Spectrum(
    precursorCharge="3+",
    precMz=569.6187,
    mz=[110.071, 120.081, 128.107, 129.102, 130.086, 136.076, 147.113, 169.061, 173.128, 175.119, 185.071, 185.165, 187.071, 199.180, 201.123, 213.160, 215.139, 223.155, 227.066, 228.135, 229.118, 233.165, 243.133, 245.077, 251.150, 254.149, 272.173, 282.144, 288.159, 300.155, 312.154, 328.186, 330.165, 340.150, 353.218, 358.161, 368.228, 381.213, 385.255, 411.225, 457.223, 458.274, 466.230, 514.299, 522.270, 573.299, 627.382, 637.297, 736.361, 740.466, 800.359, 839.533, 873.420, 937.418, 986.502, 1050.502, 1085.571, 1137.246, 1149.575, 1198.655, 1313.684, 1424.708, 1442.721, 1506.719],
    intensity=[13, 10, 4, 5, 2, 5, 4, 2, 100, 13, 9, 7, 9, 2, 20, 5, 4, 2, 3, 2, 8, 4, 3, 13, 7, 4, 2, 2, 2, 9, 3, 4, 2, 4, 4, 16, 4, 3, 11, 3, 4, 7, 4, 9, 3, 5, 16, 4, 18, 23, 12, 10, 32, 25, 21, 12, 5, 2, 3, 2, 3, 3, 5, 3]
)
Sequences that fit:
1) SLEDLVLHYDM[Oxidation]TVR [99%]
Elemental formula: C74H119N19O25S
Share of listed intensity explained: 61%
Backbone bonds with an ion: 9 of 13
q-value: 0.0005
Observed mass: 1705.834 Da
Fragment ions: 110.071 is imm. H; 136.076 is imm. Y; 173.128 is a2; 175.119 is y1; 201.123 is b2; 312.154 is b3-H2O; 328.186 is internal DLV; 330.165 is b3; 340.150 is internal LED-H2O; 358.161 is internal LED; 458.274 is y4-CH4SO; 522.270 is y4; 573.299 is y5-CH4SO; 637.297 is y5; 736.361 is y6-CH4SO; 800.359 is y6; 873.420 is y7-CH4SO; 937.418 is y7; 986.502 is y8-CH4SO; 1050.502 is y8; 1085.571 is y9-CH4SO; 1149.575 is y9; 1198.655 is y10-CH4SO; 1313.684 is y11-CH4SO; 1442.721 is y12-CH4SO; 1506.719 is y12

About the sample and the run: Species listed for the study: Spodoptera frugiperda and Trichoplusia ni. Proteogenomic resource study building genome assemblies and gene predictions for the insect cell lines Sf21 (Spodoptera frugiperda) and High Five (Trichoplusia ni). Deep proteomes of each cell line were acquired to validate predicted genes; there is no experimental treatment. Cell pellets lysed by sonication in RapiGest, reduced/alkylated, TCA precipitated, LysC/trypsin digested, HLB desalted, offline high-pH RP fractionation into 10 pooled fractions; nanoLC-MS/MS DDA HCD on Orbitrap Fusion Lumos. Conditions of this sample: strain: Sf21; material: cells; extract: tryptic peptides, high pH reversed-phase prefractionated; method: MaxQuant Andromeda peak list, HCD FTMS. Enzyme used for proteolysis: trypsin. Charge deconvolution was applied to those fragments whose charge was readable.